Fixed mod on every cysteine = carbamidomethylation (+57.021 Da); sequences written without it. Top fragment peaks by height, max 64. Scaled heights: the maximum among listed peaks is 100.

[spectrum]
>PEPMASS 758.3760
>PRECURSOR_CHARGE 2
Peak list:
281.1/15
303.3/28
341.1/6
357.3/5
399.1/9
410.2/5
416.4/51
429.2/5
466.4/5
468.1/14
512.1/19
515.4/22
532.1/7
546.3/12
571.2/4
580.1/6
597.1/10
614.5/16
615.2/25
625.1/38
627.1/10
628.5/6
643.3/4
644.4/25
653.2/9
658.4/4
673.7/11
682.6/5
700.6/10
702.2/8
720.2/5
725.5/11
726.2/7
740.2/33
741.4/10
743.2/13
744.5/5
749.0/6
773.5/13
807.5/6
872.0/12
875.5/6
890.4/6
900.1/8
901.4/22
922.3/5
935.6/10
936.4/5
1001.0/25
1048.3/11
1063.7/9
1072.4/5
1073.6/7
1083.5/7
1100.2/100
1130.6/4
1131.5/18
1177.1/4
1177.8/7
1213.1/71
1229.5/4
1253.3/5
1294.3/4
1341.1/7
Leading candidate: [Gln->pyro-Glu]-QVQEFQEEVIQR
Estimated confidence: secure
Calculated monoisotopic mass: 1514.7365 Da; Backbone bonds with an ion: 8 of 11; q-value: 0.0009
Interpreted peaks: y2 = 303.3, y3-NH3 = 399.1, y3 = 416.4, b4 = 468.1, y4 = 515.4, b5-H2O = 597.1, b5 = 615.2, y5 = 644.4, y10++ = 653.2, b6-NH3 = 726.2, b6 = 743.2, y6 = 773.5, y7 = 901.4, y8 = 1048.3, a9 = 1072.4, b9-NH3 = 1083.5, b9 = 1100.2

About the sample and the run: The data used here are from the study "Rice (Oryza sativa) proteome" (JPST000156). Sample: Oryza sativa. Experimental condition: material: undifferentiated cultured cells; extract: tryptic digest; fraction: SCX fraction 2. Proteins were digested with trypsin. Tandem mass spectra were obtained on LTQ Orbitrap. Fragments were measured at unit resolution, so match them within 0.5 m/z.